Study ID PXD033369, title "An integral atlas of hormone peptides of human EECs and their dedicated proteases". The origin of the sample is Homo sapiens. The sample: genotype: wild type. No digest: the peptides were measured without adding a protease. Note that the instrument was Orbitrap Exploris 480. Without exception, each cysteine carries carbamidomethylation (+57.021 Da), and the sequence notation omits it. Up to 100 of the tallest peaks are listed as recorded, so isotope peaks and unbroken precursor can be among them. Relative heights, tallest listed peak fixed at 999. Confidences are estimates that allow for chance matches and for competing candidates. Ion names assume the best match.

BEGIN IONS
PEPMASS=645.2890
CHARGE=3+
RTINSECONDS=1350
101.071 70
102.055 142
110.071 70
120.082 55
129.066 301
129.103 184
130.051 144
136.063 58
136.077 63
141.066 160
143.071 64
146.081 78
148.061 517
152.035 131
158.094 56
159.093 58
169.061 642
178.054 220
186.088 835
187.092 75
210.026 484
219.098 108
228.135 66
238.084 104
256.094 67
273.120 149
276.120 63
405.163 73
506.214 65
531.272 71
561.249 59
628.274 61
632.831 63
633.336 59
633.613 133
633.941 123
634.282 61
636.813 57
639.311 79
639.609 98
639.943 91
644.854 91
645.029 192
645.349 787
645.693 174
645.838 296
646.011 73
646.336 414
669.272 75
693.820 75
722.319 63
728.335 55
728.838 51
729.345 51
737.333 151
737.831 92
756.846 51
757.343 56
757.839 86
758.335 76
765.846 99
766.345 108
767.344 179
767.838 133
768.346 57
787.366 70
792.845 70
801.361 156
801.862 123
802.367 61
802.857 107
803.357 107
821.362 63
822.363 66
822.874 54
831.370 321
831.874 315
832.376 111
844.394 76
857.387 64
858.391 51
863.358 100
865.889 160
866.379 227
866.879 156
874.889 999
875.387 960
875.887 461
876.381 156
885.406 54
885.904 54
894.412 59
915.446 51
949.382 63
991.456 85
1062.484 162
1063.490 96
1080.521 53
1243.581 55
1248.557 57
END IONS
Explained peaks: 148.06 [y1 +E], 219.10 [y2 +A], 276.12 [y3 +G], 405.16 [y4 +E], 506.21 [y5 +T], 669.27 [y6 +Y], 863.36 [y8 +GH], 991.46 [y9 +K], 1062.48 [y10 +A], 1248.56 [y11 +W], 767.34 [y14^2+ +GNN], 831.37 [y16^2+ +GA], 874.89 [y17^2+ +S], 186.09 [b2 +GQ], 273.12 [b3 +S], 130.05 [y1-H2O], 822.36 [y16-H2O^2+], 865.89 [y17-H2O^2+], 866.38 [y17-NH3^2+], 169.06 [b2-NH3], 256.09 [b3-NH3], 756.85 [b15-NH3^2+], 821.36 [b16-NH3^2+], 158.09 [a2], 639.61 [precursor-NH3^3+], 129.07 [int GA], 101.07 [imm Q], 102.06 [imm E], 110.07 [imm H], 136.08 [imm Y], 159.09 [imm W], 187.09 [b2 isotope], 639.94 [precursor-NH3^3+ isotope], 757.34 [b15-NH3^2+ isotope], 757.84 [b15-NH3^2+ 2nd isotope], 758.34 [b15-NH3^2+ 3rd isotope], 831.87 [y16^2+ isotope], 832.38 [y16^2+ 2nd isotope], 866.88 [y17-NH3^2+ isotope], 875.39 [y17^2+ isotope], 875.89 [y17^2+ 2nd isotope], 1063.49 [y10 isotope]
Proposed peptides:
#1 GQSGAGNNWAKGHYTEGAE (prob. 99%)
Explained intensity: 56%
Cleavages seen: 13 of 18
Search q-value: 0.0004
Precursor neutral mass: 1932.845 Da
Residues the ladder does not order: G1-Q2, G4-A5, G6-N8, G12-H13